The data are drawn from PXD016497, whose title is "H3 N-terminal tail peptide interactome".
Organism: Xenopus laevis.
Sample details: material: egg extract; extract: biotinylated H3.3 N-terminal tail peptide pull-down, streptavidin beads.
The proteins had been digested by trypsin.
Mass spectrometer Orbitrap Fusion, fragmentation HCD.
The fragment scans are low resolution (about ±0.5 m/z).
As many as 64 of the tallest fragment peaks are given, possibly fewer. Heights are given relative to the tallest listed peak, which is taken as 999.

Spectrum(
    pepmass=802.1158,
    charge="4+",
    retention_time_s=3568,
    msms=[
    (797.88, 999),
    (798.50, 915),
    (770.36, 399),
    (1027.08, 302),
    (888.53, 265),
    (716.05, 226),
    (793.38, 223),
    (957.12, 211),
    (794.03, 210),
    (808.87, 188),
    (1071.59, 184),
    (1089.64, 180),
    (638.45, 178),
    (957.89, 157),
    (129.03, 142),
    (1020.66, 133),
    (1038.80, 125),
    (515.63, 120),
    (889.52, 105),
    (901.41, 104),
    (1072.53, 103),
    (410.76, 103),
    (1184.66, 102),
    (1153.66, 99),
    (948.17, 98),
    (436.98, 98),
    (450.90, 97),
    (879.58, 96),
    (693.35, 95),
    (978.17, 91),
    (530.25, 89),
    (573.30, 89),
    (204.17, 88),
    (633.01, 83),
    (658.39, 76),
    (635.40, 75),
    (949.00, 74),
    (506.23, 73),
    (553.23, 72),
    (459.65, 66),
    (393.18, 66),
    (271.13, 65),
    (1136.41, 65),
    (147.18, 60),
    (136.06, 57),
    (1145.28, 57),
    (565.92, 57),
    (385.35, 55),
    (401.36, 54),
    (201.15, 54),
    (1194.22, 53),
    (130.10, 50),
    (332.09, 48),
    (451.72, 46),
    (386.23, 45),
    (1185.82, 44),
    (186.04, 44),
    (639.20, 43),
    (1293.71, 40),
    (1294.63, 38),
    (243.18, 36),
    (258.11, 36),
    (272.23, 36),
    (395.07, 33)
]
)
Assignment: MRLEKEIETYHNLLEGGQEDFESSGAGK plus a calcium ion in place of two protons (+37.947 Da), site not determined - probable
Interpreted peaks: 129.03 = y1-H2O+, 136.06 = Imm-Y, 147.18 = y1+, 186.04 = y2-H2O+, 204.17 = y2+, 258.11 = y3-NH3+, 271.13 = b2-NH3+, 332.09 = y4+, 401.36 = b3+, 410.76 = y8++, 450.90 = b7++, 506.23 = y6+, 515.63 = b8++, 530.25 = b4+, 565.92 = b9++, 638.45 = y18+++ or b10-H2O++, 658.39 = b5+, 716.05 = b11++, 770.36 = b6-NH3+, 797.88 = precursor-H2O++++, 879.58 = y17-H2O++, 888.53 = y17++, 957.12 = y18++, 1020.66 = b27+++, 1038.80 = y19++, 1071.59 = b18++, 1136.41 = b19++, 1153.66 = y21++, 1184.66 = b20-H2O++, 1293.71 = b10+, 1294.63 = b10+ 13C